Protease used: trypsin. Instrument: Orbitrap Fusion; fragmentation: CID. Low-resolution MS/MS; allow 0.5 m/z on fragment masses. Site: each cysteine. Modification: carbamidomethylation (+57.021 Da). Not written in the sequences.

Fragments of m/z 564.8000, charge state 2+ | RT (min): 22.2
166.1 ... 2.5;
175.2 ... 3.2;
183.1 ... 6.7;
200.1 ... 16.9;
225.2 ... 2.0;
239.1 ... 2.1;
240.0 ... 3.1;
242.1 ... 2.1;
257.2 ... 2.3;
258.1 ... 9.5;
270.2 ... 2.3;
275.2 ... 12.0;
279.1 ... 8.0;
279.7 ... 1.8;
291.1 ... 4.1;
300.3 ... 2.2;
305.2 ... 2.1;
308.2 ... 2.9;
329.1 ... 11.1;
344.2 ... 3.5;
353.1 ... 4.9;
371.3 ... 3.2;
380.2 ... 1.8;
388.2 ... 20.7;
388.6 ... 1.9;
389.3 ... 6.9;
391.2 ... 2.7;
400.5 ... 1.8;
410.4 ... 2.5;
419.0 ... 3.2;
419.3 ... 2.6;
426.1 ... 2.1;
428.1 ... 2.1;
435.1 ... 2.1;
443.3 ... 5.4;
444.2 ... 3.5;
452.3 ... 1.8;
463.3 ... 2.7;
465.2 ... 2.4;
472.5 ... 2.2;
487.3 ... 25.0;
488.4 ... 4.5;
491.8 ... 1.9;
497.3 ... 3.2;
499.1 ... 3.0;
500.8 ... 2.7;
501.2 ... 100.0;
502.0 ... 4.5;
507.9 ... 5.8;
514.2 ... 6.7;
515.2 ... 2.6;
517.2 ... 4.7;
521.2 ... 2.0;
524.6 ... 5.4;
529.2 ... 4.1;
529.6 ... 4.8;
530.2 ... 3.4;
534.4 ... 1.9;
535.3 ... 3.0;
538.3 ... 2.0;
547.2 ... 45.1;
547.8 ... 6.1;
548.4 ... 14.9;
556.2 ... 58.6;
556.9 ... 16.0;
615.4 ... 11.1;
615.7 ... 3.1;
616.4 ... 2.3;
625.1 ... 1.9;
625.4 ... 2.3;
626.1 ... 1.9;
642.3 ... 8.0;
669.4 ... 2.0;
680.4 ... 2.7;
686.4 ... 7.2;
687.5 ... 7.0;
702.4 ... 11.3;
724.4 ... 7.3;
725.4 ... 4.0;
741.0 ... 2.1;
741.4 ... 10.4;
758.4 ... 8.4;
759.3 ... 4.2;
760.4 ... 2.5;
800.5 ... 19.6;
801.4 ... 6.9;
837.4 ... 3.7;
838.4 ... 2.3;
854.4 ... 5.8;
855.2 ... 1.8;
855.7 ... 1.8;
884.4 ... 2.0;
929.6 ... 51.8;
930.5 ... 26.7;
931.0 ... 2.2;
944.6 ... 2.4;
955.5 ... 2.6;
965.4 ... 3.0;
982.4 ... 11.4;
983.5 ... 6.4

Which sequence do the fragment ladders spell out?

Neutral mass 1127.585 Da (precursor m/z 564.8000, 2+).

The y series is read from the C-terminus and starts from water plus a proton (19.018):
y2 275.2: +256.2 = a gap consistent with K/Q + K/Q
y3 388.2: +113.0 = L/I
y4 487.3: +99.1 = V
y5 615.4: +128.1 = K/Q
y6 686.4: +71.0 = A
y7 800.5: +114.1 = N
y8 929.6: +129.1 = E
Difference between MH+ and the last y ion: 199.0 = possibly A + K/Q (order not shown)

The b ions, taken from the N-terminus, build up from a proton (1.007):
b2 200.1: +199.1 = possibly A + K/Q (order not shown)
b3 329.1: +129.0 = E
b4 443.3: +114.2 = N
b5 514.2: +70.9 = A
b6 642.3: +128.1 = K/Q
b7 741.4: +99.1 = V
b8 854.4: +113.0 = L/I
b9 982.4: +128.0 = K/Q
MH+ less water exceeds the last b ion by 128.2, corresponding to K/Q

That gives [gap 199.1]ENA(K/Q)VL(K/Q)(K/Q); these steps do not settle the rest. Any L could be I.

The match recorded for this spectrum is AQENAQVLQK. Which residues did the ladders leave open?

199.1 = AQ (calculated 199.096)
The whole peptide comes to 1127.593 Da, against 1127.585 measured.

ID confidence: high
Peak labels: 183.1 = b2-NH3, 200.1 = b2, 258.1 = y2-NH3, 275.2 = y2, 329.1 = b3, 388.2 = y3, 426.1 = b4-NH3, 443.3 = b4, 487.3 = y4, 488.4 = y4 13C, 497.3 = b5-NH3, 514.2 = b5, 515.2 = b5 13C, 556.2 = prec-H2O 2+, 615.4 = y5, 642.3 = b6, 669.4 = y6-NH3, 686.4 = y6, 724.4 = b7-NH3, 725.4 = b7-NH3 13C, 741.4 = b7, 800.5 = y7, 801.4 = y7 13C, 854.4 = b8, 855.2 = b8 13C, 929.6 = y8, 930.5 = y8 13C, 965.4 = b9-NH3, 982.4 = b9, 983.5 = b9 13C